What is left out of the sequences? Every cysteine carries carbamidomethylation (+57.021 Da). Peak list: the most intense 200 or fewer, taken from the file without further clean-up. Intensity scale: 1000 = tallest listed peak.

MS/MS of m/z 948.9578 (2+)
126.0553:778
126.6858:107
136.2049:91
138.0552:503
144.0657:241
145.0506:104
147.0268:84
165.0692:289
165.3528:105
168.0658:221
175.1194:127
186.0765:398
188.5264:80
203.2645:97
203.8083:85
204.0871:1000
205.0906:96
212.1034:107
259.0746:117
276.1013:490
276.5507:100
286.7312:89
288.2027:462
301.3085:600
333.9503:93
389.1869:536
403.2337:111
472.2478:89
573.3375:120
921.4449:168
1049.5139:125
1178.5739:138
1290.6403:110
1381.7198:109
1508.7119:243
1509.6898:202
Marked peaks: 175.1194 y_1; 212.1034 b_2-CH4SO; 259.0746 b_2-NH3; 276.1013 b_2; 288.2027 y_2; 389.1869 b_3; 403.2337 y_3; 573.3375 y_5; 921.4449 y_8; 1049.5139 y_9; 1290.6403 y_11; 1508.7119 y_13
Proposed sequence: M[+15.9949]QISMLQQSTCGLDLR
Estimated confidence: 99%
Alternatives: n/a
Calculated mass: 1895.8903 Da; Precursor error: +5.6 ppm; Share of listed intensity explained: 32%; Cleavages seen: 9 of 15; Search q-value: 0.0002; From protein: Sushi repeat-containing protein SRPX2 (SRPX2, O60687); Protein's organism: Homo sapiens; Measured neutral mass: 1895.901 Da; Order taken from the database: M1-Q2, S4-M5, L6-Q7, S9-C11, G12-L13

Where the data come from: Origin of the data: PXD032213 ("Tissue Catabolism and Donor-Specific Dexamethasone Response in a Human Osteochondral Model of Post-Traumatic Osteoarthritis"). The sample is from Homo sapiens. Sample details: material: articular cartilage; clinical group: normal (Collins grade 0-1); treatment: no treatment; time: 21 days culture; medium: low-glucose phenol red-free DMEM. Protease used: trypsin. Recorded with HCD fragmentation (instrument: Q Exactive HF-X).